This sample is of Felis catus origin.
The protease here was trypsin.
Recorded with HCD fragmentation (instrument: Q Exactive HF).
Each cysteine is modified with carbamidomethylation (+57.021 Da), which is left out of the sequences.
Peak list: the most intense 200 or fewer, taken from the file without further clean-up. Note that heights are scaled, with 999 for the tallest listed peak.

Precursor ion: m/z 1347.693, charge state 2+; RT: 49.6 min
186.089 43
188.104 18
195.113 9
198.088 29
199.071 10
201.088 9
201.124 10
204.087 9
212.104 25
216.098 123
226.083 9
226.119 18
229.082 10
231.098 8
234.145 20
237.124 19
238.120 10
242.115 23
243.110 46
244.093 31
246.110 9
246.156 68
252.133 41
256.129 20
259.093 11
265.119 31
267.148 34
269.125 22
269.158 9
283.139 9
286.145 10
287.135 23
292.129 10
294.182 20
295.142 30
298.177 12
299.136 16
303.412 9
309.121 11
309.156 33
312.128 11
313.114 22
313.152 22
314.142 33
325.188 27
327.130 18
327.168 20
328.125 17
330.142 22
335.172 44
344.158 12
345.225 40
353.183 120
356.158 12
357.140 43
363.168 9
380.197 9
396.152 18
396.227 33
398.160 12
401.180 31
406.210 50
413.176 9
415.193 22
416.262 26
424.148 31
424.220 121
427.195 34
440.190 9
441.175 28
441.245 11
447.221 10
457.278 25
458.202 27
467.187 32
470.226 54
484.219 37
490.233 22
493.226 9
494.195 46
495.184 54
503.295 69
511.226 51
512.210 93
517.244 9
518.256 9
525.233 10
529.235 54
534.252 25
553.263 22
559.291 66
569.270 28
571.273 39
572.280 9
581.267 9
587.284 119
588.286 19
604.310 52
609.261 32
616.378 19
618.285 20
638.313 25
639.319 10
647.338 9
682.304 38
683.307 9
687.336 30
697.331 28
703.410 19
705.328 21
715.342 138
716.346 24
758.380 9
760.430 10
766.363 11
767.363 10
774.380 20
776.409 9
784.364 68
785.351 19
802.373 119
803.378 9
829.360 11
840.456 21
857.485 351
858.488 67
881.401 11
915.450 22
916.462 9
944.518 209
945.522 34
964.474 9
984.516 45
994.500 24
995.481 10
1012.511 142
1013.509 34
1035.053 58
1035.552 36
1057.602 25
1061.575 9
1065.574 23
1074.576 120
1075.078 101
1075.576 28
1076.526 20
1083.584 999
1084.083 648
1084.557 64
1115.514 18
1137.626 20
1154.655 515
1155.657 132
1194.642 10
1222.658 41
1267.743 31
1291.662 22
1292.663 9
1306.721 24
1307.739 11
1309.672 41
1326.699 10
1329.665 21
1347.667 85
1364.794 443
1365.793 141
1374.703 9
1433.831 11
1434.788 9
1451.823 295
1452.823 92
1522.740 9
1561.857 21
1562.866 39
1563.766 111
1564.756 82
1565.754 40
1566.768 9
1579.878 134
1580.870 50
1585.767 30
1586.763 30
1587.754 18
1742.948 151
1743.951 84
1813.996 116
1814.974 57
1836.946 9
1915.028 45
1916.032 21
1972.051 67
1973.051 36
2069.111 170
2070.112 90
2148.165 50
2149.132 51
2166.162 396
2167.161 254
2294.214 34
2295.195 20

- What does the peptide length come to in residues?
  The peptide has 28 residues.

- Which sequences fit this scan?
  NTNAGAPPGTAYQSPLPLSPGSLSAVAR
Estimated probability: 0.99

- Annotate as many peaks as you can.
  [(1083.584, "y22^2+"), (1084.083, "y22^2+ isotope"), (1154.655, "y12"), (1364.794, "y14"), (2166.162, "y22"), (857.485, "y9"), (1451.823, "y15"), (2167.161, "y22 isotope"), (944.518, "y10"), (2069.111, "y21"), (1742.948, "y17"), (1365.793, "y14 isotope"), (1579.878, "y16"), (1155.657, "y12 isotope"), (216.098, "b2"), (424.220, "int. PPGTA"), (1074.576, "y22-H2O^2+"), (353.183, "int. PPGT"), (587.284, "int. PPGTAY"), (1813.996, "y18"), (1075.078, "y22-H2O^2+ isotope"), (512.210, "b6-NH3"), (1452.823, "y15 isotope"), (2070.112, "y21 isotope"), (1743.951, "y17 isotope"), (503.295, "y5"), (246.156, "y2"), (1972.051, "y20"), (858.488, "y9 isotope"), (1035.053, "y21^2+"), (529.235, "b6"), (511.226, "b6-H2O"), (2149.132, "y22-NH3"), (1580.870, "y16 isotope"), (2148.165, "y22-H2O"), (243.110, "int. NAG"), (1915.028, "y19"), (186.089, "int. NA"), (252.133, "int. PPG"), (345.225, "y3"), (1562.866, "y16-NH3"), (1035.552, "y21^2+ isotope"), (1973.051, "y20 isotope"), (2294.214, "y24"), (945.522, "y10 isotope"), (609.261, "b7-NH3"), (1267.743, "y13"), (401.180, "b4"), (295.142, "int. QSP-H2O"), (198.088, "b2-H2O"), (441.175, "b5-NH3"), (1075.576, "y22-H2O^2+ 2nd isotope"), (458.202, "b5"), (416.262, "y4"), (1057.602, "y11"), (287.135, "int. TNA"), (242.115, "int. SPG"), (330.142, "b3"), (313.152, "int. QSP"), (490.233, "int. PGTAY"), (269.125, "int. TNA-H2O"), (313.114, "b3-NH3"), (1916.032, "y19 isotope"), (840.456, "y9-NH3"), (705.328, "b8-H2O"), (618.285, "int. PGTAYQ"), (1137.626, "y12-NH3"), (327.168, "int. PGTA"), (256.129, "int. PGT"), (616.378, "y6"), (703.410, "y7"), (588.286, "int. PPGTAY isotope"), (226.119, "int. GAP"), (188.104, "a2"), (1115.514, "b12"), (344.158, "int. TNAG"), (298.177, "int. SPL"), (312.128, "b3-H2O"), (201.124, "int. LS"), (238.120, "int. PGT-H2O"), (199.071, "b2-NH3"), (760.430, "y8"), (292.129, "int. YQ"), (1522.740, "b16-H2O"), (440.190, "b5-H2O"), (1434.788, "y15-NH3"), (195.113, "int. PP"), (363.168, "int. AYQ")]

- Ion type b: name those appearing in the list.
  b2, b3, b4, b5, b6 and b12.

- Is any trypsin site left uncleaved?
  None.

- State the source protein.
  2-oxoglutarate dehydrogenase complex component E1 (OGDH, A0ABI7XWC9), residues 259 to 286.